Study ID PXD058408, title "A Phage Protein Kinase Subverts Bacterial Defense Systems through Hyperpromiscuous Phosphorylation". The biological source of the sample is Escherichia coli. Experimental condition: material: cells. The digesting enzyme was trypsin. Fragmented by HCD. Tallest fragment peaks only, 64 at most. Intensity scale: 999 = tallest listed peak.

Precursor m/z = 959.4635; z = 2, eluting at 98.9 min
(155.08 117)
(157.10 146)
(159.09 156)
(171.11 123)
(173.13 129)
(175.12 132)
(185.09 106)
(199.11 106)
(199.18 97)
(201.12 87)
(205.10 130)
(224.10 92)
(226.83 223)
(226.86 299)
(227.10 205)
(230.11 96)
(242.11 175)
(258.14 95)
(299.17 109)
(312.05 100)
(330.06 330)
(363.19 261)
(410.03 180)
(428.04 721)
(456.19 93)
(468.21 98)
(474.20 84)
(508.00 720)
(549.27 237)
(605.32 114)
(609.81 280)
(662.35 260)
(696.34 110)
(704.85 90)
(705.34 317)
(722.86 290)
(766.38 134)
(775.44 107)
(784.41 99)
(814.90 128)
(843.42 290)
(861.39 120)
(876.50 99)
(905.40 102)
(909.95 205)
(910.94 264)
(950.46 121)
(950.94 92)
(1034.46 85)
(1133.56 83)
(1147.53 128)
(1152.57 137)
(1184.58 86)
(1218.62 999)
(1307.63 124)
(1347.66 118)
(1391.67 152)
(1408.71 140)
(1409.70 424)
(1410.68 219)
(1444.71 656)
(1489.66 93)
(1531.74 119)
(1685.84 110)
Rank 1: TMGPSPEPNMTILWSEK
Certainty: 0.99
Other possibilities: nothing close
Molecular formula: C84H132N20O27S2; Theoretical neutral mass: 1916.9012 Da; Mass error: +5.9 ppm; Matched intensity: 42%; Protein match: Formate acetyltransferase 1 (pflB, P09373); Location: 363-379; Peptide ends: one end was not made by the enzyme
Fragment annotation: {"159.09": "immonium W", "205.10": "a2", "224.10": "internal GPS-H2O", "242.11": "internal GPS", "258.14": "y2-H2O", "363.19": "y3", "456.19": "b5-H2O", "474.20": "b5", "549.27": "y4", "609.81": "y10^2+", "662.35": "y5", "722.86": "y12^2+", "766.38": "y13^2+", "775.44": "y6", "814.90": "y14^2+", "843.42": "y15^2+", "876.50": "y7", "950.46": "prec-H2O^2+", "950.94": "prec-NH3^2+", "1218.62": "y10", "1347.66": "y11", "1444.71": "y12", "1531.74": "y13", "1685.84": "y15"}